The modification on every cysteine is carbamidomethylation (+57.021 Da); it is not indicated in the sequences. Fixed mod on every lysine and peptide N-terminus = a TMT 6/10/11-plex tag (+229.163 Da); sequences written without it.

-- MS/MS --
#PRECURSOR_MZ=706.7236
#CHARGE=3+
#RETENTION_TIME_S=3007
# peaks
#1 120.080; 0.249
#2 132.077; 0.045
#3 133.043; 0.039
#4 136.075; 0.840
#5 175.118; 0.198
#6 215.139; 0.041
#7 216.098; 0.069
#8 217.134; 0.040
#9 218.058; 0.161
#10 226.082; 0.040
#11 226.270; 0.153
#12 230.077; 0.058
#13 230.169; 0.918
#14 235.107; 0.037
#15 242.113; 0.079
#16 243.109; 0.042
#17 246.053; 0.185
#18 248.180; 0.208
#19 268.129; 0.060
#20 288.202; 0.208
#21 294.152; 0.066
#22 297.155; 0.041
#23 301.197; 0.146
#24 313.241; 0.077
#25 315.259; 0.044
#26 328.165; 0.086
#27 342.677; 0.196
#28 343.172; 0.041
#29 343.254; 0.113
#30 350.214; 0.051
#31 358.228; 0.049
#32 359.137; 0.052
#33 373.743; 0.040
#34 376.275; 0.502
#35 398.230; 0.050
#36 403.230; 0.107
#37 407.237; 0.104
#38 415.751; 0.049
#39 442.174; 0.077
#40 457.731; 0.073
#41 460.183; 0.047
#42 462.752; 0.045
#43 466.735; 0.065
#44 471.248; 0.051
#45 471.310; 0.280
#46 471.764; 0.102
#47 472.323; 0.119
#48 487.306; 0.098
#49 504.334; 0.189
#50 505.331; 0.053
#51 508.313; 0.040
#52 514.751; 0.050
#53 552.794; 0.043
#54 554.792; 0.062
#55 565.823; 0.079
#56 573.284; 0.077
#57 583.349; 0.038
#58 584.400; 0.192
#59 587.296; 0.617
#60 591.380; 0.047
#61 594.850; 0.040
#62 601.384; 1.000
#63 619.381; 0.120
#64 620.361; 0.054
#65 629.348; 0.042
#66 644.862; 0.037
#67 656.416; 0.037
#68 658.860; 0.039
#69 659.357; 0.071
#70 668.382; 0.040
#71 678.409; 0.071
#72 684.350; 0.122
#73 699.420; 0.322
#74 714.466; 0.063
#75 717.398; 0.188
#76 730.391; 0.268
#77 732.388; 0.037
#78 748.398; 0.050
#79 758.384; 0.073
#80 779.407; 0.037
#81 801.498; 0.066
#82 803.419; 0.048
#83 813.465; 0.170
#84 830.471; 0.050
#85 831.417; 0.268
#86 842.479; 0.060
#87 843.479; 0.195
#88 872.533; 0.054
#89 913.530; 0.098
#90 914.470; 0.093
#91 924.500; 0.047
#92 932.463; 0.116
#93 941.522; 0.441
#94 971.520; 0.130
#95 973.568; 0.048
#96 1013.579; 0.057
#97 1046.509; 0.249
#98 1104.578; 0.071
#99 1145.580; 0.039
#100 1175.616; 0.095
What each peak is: 376.275 [y1+ +K]; 504.334 [y2+ +Q]; 601.384 [y3+ +P]; 301.197 [y3++]; 714.466 [y4+ +L]; 801.498 [y5+ +S]; 872.533 [y6+ +A]; 358.228 [b1+ +Q]; 587.296 [b3+ +ND]; 684.350 [b4+ +P]; 831.417 [b5+ +F]; 932.463 [b6+ +T]; 1046.509 [b7+ +N]; 1145.580 [b8+ +V]; 803.419 [a5+]; 120.080 [imm. F]; 230.169 [cleaved tag]
Peptide matches:
- QNDPFTNVTASLPQK | 99%
PTMs: only the fixed ones
Precursor error: -1.6 ppm
Bond coverage: 13 of 14
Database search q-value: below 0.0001
Neutral mass: 2117.149 Da

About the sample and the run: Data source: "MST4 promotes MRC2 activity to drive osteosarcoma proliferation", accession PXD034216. Source species: Homo sapiens. The sample: strain: SaOS-2; material: osteosarcoma cells; tmt mix: MST4 overexpression and empty vector control, three replicates each. Protease for the digest: trypsin. Spectra from Orbitrap Fusion, fragmentation method HCD.